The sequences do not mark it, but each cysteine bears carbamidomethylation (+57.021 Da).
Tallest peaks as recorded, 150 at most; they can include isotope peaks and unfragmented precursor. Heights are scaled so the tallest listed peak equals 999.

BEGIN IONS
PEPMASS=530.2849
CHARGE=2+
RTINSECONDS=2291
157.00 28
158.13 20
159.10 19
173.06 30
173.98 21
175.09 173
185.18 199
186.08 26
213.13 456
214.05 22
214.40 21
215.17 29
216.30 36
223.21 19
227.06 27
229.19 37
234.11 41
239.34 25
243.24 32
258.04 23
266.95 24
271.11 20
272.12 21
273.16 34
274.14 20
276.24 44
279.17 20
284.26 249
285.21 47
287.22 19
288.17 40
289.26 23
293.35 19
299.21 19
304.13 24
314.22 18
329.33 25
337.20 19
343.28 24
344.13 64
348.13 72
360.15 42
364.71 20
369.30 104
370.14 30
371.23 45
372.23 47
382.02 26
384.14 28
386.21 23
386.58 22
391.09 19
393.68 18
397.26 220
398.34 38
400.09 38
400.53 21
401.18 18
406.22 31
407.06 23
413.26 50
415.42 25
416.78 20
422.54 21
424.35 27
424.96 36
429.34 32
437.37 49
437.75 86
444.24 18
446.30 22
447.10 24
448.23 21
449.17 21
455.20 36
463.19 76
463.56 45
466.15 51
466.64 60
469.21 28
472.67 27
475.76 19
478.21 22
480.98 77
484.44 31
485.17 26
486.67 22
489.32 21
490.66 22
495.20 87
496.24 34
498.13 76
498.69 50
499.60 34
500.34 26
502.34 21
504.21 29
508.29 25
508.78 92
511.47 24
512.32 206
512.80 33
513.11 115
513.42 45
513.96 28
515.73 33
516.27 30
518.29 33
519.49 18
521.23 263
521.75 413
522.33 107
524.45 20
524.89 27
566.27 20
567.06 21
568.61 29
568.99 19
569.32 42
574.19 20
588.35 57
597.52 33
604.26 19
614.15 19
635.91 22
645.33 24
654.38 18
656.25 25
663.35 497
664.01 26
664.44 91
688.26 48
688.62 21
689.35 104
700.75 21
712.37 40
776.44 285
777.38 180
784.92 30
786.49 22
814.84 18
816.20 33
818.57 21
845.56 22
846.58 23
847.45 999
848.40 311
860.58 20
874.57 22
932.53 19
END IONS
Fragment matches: 185.18 -> a2 | 213.13 -> b2 | 234.11 -> y2 | 284.26 -> b3 | 348.13 -> y3 | 369.30 -> a4 | 397.26 -> b4 | 398.34 -> b4 13C | 463.19 -> y4 | 508.29 -> b5-H2O | 516.27 -> y5-H2O | 521.75 -> prec-H2O++ | 645.33 -> y6-H2O | 663.35 -> y6 | 712.37 -> b7 | 776.44 -> y7 | 777.38 -> y7 13C | 847.45 -> y8 | 848.40 -> y8 13C
Rank 1: VLAIEADNSK (99%)
Chemical formula: C45H78N12O17
Mass error: -5.2 ppm
Explained intensity: 47%
Backbone bonds with an ion: 6 of 9
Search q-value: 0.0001
Protein: Activator of Hsp90 ATPase AHSA1-like N-terminal domain-containing protein (AB1Y20_018611, A0AB34JRX4)
Order taken from the database: V1-L2, E5-A6, S9-K10

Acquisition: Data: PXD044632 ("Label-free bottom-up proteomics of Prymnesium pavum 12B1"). Sample: Prymnesium parvum. Proteins were cut into peptides with trypsin. Run on Orbitrap Fusion, fragmented with CID. Fragment m/z values are accurate only to about 0.5.